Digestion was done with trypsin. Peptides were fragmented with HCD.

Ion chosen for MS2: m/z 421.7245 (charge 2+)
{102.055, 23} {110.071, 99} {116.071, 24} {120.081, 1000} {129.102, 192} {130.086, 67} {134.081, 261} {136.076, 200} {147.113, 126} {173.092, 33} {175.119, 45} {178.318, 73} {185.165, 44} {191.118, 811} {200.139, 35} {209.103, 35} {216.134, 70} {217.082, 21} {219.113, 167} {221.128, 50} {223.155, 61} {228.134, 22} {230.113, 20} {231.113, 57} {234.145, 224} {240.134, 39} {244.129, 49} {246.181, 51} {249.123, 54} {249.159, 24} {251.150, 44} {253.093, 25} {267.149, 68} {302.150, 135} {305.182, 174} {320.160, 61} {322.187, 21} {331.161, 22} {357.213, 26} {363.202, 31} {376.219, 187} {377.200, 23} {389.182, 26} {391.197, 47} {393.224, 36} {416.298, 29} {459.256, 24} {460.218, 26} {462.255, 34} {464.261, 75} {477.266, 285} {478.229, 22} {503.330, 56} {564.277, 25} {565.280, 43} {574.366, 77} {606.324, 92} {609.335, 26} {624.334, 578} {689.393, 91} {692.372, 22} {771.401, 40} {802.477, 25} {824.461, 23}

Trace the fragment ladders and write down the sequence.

Charge 2+ and m/z 421.7245 put the neutral mass of the precursor at 841.434 Da.

y series, read from the C-terminus, beginning at water plus a proton (19.018):
y1 147.113: +128.095 = K
y2 234.145: +87.032 = S
y3 305.182: +71.037 = A
y4 376.219: +71.037 = A
y5 477.266: +101.047 = T
y6 624.334: +147.068 = F
y7 771.401: +147.067 = F
Step from the last y ion to MH+: 71.04 = A

For the matched peptide, AFFTAASK, the calculated mass is 841.433 Da.

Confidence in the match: very strong, 99%
Interpreted peaks: y1 = 147.11, y2 = 234.15, y3 = 305.18, y4 = 376.22, y5 = 477.27, y6 = 624.33, y7 = 771.40, b2 = 219.11, y1-H2O = 129.10, y1-NH3 = 130.09, y2-H2O = 216.13, y5-H2O = 459.26, y6-H2O = 606.32, y7-H2O(2+) = 377.20, a2 = 191.12, int TA = 173.09, int FT-CO = 221.13, int AAS = 230.11, int FT-H2O = 231.11, int TAA = 244.13, int FT = 249.12, int FTA-H2O = 302.15, int FTA = 320.16, int TAAS = 331.16, int FTAA = 391.20, imm. F = 120.08